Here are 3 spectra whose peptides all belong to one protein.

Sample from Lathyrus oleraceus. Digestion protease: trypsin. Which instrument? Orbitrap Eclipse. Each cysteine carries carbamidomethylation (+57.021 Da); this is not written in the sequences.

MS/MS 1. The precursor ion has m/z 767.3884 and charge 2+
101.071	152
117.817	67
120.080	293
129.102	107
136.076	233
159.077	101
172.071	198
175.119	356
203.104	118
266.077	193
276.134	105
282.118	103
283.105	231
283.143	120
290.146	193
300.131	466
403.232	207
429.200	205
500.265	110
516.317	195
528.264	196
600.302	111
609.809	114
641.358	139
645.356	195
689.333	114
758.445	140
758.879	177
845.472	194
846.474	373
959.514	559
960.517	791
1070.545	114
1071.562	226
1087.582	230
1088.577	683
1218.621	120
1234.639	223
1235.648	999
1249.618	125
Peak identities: 101.07 imm Q, 120.08 imm F, 172.07 b(2), 175.12 y(1), 276.13 QF internal, 282.12 b(3)-H2O, 283.11 b(3)-NH3, 290.15 y(2), 300.13 b(3), 403.23 y(3), 516.32 y(4), 645.36 y(5), 758.45 y(6), 758.88 precursor-NH3 2+, 845.47 y(7), 959.51 y(8), 1070.55 y(9)-NH3, 1087.58 y(9), 1234.64 y(10)
Sequence: NGQFQNSLELLDR
Certainty: 0.99
Other possibilities: none close

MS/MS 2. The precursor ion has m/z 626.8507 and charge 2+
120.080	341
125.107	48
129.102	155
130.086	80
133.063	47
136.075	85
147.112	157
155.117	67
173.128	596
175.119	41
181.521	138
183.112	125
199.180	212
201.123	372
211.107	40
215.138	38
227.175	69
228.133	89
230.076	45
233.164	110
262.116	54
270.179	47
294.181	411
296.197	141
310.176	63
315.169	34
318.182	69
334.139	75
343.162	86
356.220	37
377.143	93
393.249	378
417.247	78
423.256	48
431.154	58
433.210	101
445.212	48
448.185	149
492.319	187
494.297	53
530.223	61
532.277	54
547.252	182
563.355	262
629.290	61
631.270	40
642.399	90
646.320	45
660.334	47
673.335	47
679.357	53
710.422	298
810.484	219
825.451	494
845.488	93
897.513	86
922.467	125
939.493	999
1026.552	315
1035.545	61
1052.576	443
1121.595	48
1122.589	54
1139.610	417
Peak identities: 120.08 imm F, 129.10 y(1)-H2O, 130.09 y(1)-NH3, 147.11 y(1), 173.13 a(2), 183.11 b(2)-H2O, 201.12 b(2), 228.13 LN internal, 230.08 ND internal, 270.18 AVV internal, 294.18 y(2), 296.20 b(3)-H2O, 315.17 SLN internal, 318.18 FAV internal, 334.14 DFA internal, 343.16 LND internal, 377.14 NDF internal, 393.25 y(3), 417.25 FAVV internal, 433.21 DFAV internal, 448.19 NDFA internal, 492.32 y(4), 563.36 y(5), 710.42 y(6), 825.45 y(7), 922.47 y(8)-NH3, 939.49 y(8), 1035.55 y(9)-NH3, 1052.58 y(9), 1121.60 y(10)-H2O, 1122.59 y(10)-NH3, 1139.61 y(10)
Sequence: LSLNDFAVVFK
Certainty: 0.99
Other possibilities: none close

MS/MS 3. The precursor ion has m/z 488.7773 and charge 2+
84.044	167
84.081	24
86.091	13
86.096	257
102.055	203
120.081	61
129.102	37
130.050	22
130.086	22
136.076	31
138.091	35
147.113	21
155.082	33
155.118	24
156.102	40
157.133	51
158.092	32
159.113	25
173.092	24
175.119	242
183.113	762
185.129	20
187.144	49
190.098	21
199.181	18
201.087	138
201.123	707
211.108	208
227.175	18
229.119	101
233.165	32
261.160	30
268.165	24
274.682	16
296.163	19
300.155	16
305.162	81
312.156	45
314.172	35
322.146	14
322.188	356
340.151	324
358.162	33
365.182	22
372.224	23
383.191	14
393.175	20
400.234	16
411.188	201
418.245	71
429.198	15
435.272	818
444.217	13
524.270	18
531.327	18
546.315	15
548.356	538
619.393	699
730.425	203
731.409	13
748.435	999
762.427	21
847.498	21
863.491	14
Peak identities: 84.04 imm E-H2O, 86.10 imm L/I, 102.06 a(1), 120.08 imm F, 157.13 AI-CO internal, 158.09 y(1)-NH3, 173.09 EA-CO internal, 175.12 y(1), 185.13 AI internal, 199.18 IL-CO internal, 201.09 EA internal, 201.12 a(2), 211.11 b(2)-H2O, 227.18 IL internal, 229.12 b(2), 233.17 LF-CO internal, 261.16 LF internal, 274.68 y(4) 2+, 296.16 EAI-H2O internal, 300.16 VEA internal, 305.16 y(2)-NH3, 314.17 EAI internal, 322.19 y(2), 340.15 b(3)-H2O, 358.16 b(3), 411.19 b(4)-H2O, 418.25 y(3)-NH3, 429.20 b(4), 435.27 y(3), 524.27 b(5)-H2O, 531.33 y(4)-NH3, 548.36 y(4), 619.39 y(5), 730.43 y(6)-H2O, 731.41 y(6)-NH3, 748.44 y(6), 847.50 y(7)
Sequence: EVEAILFR
Certainty: 0.99
Other possibilities: none close

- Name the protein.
  Pentatricopeptide repeat-containing protein (KIW84_041768, A0A9D5APR3, Pisum sativum).

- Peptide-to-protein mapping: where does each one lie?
  LSLNDFAVVFK (100-110), NGQFQNSLELLDR (186-198), EVEAILFR (507-514).

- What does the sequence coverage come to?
  32 of 861 residues (4%).